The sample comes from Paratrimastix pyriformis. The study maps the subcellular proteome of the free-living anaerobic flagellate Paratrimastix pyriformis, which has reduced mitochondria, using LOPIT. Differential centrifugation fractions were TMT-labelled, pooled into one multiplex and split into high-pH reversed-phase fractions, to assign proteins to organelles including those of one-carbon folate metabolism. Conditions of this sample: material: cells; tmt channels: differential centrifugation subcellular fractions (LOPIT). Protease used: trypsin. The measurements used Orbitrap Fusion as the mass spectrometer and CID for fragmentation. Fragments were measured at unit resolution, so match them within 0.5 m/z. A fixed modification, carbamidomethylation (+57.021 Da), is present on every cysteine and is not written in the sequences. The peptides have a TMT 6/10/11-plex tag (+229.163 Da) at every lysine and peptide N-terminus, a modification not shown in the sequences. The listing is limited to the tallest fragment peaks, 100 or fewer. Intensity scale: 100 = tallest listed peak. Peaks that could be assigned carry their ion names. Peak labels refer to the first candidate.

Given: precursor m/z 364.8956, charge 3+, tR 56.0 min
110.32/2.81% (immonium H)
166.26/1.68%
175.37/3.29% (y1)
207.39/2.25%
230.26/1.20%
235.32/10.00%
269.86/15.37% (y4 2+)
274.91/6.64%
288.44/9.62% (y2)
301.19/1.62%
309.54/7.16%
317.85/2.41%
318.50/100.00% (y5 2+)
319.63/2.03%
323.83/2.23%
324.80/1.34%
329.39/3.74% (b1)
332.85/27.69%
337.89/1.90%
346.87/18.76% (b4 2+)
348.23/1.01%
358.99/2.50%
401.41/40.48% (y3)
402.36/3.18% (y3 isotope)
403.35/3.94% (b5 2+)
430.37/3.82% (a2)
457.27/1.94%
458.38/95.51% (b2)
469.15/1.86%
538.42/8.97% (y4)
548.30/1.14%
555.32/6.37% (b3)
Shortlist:
1) VEPHLIR: very high
Mods: only the fixed ones | Molecular formula: C47[13C]4H86N13[15N]O12 | Mass error: -0.4 ppm | Precursor neutral mass: 1091.665 Da | Order not shown by the fragments: none